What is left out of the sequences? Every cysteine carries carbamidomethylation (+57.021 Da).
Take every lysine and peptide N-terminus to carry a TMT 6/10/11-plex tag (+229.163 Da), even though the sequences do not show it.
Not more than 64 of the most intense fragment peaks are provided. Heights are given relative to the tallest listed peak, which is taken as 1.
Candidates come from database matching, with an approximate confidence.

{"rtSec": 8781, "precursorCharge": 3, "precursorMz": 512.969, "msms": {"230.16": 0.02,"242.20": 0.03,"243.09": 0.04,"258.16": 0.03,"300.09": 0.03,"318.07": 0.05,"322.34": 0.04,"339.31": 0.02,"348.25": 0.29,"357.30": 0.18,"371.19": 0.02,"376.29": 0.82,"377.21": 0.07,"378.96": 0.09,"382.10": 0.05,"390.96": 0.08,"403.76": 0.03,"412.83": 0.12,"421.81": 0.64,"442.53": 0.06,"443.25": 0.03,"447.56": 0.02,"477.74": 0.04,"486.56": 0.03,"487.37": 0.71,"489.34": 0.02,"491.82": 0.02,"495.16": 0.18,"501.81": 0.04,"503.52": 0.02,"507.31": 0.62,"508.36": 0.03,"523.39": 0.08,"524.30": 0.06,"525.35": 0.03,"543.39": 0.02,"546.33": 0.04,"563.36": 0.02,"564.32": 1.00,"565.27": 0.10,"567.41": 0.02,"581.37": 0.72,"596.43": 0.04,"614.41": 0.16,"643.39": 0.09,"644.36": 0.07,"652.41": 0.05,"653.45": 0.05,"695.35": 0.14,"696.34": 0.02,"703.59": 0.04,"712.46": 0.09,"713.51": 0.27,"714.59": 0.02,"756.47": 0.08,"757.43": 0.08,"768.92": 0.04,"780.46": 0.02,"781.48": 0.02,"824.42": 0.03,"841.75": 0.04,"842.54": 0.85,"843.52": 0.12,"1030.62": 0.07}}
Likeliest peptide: VLTAVEMGMK (0.99)
Explained intensity: 79%
Bonds covered: 7 of 9
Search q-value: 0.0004
Organism: Homo sapiens
Ions assigned:
mz,ion
348.25,b5-H2O++ or y4++
357.30,b5++
376.29,y1
377.21,y1 iso1
412.83,y5++ or b6-H2O++
421.81,b6++
487.37,b7++
507.31,y2
508.36,y2 iso1
543.39,b3
546.33,y3-H2O
564.32,y3
565.27,y3 iso1
581.37,b9++
614.41,b4
695.35,y4
696.34,y4 iso1
713.51,b5
714.59,b5 iso1
824.42,y5
842.54,b6
843.52,b6 iso1
1030.62,b8

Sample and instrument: Source species: Homo sapiens. Recorded for this sample: run type: fraction series; strain: Jurkat; material: cells; health: T-cell acute lymphoblastic leukemia cell line; time: 4 hours; tmt channels: vehicle (DMSO) x3, ALV1 1 µM, ALV2 1 µM; fraction: 8. enzyme=trypsin. Mass spectrometer Orbitrap Fusion Lumos, fragmentation CID. Fragment tolerance: 0.5 m/z.